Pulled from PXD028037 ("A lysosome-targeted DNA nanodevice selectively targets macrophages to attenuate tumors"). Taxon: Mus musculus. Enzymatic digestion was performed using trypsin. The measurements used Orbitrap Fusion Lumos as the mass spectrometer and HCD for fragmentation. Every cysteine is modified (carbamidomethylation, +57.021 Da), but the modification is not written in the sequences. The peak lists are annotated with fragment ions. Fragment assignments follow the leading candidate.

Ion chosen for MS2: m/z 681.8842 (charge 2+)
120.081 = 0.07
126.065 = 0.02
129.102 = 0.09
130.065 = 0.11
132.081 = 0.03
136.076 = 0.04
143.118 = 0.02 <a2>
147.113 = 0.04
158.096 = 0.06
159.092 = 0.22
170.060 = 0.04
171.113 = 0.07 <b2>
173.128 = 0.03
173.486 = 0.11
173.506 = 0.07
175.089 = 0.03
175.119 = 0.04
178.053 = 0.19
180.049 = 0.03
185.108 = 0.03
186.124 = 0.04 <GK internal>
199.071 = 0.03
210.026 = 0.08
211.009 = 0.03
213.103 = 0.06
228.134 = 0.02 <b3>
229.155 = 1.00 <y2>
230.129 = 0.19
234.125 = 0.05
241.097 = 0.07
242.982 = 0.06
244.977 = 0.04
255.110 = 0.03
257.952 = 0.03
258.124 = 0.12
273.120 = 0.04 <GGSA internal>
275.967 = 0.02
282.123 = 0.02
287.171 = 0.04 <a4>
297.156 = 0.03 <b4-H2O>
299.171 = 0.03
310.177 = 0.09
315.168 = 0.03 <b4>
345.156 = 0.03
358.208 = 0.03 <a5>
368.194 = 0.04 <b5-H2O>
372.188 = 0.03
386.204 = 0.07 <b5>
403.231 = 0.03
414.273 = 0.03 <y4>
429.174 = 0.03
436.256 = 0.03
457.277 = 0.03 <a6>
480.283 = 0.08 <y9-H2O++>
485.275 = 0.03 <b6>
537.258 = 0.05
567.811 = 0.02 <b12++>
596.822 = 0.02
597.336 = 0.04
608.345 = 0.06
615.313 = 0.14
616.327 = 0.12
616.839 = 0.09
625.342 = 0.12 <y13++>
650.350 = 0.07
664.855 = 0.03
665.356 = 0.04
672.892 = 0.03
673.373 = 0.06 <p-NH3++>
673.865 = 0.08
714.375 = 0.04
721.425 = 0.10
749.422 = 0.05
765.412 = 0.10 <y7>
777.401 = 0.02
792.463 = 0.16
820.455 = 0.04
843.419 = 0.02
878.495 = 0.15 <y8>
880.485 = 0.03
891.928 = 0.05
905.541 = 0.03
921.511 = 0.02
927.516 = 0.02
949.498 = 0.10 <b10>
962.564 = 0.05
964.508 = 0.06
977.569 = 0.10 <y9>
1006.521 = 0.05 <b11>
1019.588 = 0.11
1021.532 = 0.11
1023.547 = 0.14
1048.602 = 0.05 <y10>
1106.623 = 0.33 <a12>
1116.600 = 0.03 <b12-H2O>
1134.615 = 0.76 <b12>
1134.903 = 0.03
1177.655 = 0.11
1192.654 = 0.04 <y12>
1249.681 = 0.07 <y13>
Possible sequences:
1) LGGSAVISLEGKPL + a sodium ion in place of a proton (+21.982 Da) (site open) (confidence 90%)
Source protein: Cofilin-1 (Cfl1, P18760) | Position in protein: 153-166